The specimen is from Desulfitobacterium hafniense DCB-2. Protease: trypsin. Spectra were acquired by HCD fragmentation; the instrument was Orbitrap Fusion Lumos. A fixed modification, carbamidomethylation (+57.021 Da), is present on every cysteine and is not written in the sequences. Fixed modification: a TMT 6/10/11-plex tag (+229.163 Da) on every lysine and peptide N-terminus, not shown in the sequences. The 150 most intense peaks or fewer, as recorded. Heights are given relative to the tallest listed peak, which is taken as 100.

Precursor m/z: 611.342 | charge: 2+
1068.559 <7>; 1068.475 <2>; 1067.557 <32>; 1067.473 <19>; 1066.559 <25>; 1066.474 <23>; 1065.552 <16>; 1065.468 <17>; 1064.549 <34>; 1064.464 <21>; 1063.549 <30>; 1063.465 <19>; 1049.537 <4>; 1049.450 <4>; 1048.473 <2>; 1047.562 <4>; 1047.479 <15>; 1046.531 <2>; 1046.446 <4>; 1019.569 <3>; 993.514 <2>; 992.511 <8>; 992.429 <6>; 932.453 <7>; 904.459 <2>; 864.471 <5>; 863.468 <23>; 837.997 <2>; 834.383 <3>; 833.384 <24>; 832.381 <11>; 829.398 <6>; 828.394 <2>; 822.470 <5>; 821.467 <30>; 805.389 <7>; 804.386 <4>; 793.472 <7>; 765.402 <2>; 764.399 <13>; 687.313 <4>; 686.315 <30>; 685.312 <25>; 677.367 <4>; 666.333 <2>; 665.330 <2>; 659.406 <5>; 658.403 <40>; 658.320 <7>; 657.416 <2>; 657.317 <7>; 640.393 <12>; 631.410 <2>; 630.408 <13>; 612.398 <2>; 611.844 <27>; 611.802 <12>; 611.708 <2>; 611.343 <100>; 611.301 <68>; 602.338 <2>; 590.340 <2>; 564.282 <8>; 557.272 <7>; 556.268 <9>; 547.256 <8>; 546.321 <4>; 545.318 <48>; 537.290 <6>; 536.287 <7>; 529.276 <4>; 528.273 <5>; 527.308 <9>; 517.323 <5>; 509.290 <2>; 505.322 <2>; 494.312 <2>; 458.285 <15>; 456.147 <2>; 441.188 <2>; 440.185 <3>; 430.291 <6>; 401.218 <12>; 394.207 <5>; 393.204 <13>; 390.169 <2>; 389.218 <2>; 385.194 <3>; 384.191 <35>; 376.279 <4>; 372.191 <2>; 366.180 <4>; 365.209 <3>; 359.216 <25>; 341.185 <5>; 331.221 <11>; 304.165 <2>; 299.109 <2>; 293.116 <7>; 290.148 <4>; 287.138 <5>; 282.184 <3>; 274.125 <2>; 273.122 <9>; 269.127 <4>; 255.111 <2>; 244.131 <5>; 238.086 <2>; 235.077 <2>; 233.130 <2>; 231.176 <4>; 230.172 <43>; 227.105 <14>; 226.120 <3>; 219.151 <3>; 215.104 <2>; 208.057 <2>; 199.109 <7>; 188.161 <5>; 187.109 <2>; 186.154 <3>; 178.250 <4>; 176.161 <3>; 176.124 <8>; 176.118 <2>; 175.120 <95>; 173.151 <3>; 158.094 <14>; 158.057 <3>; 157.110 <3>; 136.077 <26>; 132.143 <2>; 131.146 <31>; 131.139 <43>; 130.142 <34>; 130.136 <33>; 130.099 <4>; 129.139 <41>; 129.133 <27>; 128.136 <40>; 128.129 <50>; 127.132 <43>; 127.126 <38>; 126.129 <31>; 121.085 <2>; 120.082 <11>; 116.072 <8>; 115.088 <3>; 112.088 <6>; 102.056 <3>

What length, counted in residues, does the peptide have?
A total of 8 residues.

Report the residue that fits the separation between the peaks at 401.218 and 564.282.
The gap equals 163.064 and corresponds to tyrosine (Y), which has a residue mass of 163.063.

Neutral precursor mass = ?
A neutral mass of 1220.669 Da follows from (m/z − 1.00728) × 2.

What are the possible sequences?
* Q(+0.98)VSIYPER - 99%

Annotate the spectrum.
102.056: immonium E, 112.088: immonium R-NH3, 126.129: reporter, 127.126: reporter, 127.132: reporter, 128.129: reporter, 128.136: reporter, 129.133: reporter, 129.139: reporter, 130.136: reporter, 130.142: reporter, 131.139: reporter, 131.146: reporter, 132.143: reporter isotope, 136.077: immonium Y, 157.110: y1-H2O, 158.094: y1-NH3, 175.120: y1, 176.124: y1 isotope, 187.109: int VS, 199.109: int PE-CO, 227.105: int PE, 230.172: intact tag, 231.176: intact tag isotope, 287.138: y2-NH3, 304.165: y2, 331.221: a1, 359.216: b1, 384.191: y3-NH3, 385.194: y3-NH3 isotope, 390.169: int YPE, 401.218: y3, 430.291: a2, 458.285: b2, 517.323: a3, 527.308: b3-H2O, 545.318: b3, 546.321: b3 isotope, 547.256: y4-NH3, 564.282: y4, 602.338: parent-H2O^2, 611.343: parent^2, 611.844: parent^2 isotope, 630.408: a4, 631.410: a4 isotope, 640.393: b4-H2O, 658.403: b4, 659.406: b4 isotope, 677.367: y5, 764.399: y6, 765.402: y6 isotope, 793.472: a5, 821.467: b5, 822.470: b5 isotope, 863.468: y7, 864.471: y7 isotope, 1019.569: a7, 1047.562: b7

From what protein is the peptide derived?
Large ribosomal subunit protein bL27 (rpmA, B8FUS1), residues 86 to 93.

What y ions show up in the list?
y1, y2, y3, y4, y5, y6 and y7.

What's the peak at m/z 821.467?
It is b5 at m/z 821.467: the first 5 residues (QVSIY), charge 1+.